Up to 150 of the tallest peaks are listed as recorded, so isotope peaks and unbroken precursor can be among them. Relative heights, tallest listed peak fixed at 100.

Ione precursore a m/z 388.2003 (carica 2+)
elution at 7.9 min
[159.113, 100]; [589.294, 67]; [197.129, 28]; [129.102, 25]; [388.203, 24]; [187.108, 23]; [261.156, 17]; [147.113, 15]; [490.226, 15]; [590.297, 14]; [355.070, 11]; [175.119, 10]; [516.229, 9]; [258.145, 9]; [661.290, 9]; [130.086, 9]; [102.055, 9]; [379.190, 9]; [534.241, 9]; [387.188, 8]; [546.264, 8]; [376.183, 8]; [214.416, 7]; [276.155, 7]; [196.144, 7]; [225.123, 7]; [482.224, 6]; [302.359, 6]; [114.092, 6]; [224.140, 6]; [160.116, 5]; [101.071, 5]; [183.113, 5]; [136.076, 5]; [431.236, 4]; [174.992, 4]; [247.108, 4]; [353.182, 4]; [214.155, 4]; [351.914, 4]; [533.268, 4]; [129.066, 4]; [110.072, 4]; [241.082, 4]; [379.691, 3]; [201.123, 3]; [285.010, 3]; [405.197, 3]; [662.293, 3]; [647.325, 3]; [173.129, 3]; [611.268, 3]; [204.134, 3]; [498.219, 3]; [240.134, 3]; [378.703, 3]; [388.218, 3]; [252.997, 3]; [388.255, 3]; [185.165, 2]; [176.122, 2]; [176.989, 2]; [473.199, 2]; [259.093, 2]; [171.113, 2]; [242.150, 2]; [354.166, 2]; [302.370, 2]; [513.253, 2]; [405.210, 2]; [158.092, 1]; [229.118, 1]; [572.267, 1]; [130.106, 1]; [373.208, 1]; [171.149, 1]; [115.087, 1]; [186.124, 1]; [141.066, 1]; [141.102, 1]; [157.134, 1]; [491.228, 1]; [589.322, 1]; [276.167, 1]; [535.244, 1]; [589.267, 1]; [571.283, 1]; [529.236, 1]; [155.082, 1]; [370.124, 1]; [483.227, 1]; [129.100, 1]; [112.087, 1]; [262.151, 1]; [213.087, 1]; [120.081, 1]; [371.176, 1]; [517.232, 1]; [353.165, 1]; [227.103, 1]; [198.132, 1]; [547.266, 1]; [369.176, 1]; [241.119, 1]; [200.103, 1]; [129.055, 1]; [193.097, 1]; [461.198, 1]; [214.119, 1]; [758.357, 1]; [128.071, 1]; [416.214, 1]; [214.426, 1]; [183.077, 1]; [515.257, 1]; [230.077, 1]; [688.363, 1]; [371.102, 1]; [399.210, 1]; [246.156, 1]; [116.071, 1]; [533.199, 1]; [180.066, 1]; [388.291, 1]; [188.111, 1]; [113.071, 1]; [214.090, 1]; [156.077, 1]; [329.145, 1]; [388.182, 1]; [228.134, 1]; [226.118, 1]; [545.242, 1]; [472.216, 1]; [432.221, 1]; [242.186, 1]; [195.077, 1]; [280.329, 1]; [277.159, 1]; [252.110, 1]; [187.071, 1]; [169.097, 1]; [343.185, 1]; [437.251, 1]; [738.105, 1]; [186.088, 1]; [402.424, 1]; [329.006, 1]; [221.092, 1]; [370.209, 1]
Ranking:
* SVVNDGGK [99%]
Modified residues: none
Molecular formula: C31H54N10O13
Explained intensity: 50%
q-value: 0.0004
Cleavage: one end was not made by the enzyme
Residues whose order the peaks leave open: none
Peak labels:
129.102,y1-H2O+
130.086,y1-NH3+
130.106,y1-H2O+ M+1
147.113,y1+
159.113,a2+
160.116,a2+ M+1
169.097,b2-H2O+
186.124,y2-H2O+
187.108,b2+
188.111,b2+ M+1
204.134,y2+
214.119,int. VN
230.077,int. ND
261.156,y3+
329.145,int. VND
376.183,y4+
388.203,parent++
472.216,y5-H2O+
473.199,y5-NH3+
490.226,y5+
491.228,y5+ M+1
498.219,b5-NH3+
571.283,y6-H2O+
572.267,b6+
589.294,y6+
590.297,y6+ M+1
688.363,y7+

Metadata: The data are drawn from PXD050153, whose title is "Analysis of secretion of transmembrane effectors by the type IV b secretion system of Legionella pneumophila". The biological material was derived from Legionella pneumophila. enzyme=trypsin. The peptide ions were fragmented by HCD; the mass spectrometer was Q Exactive.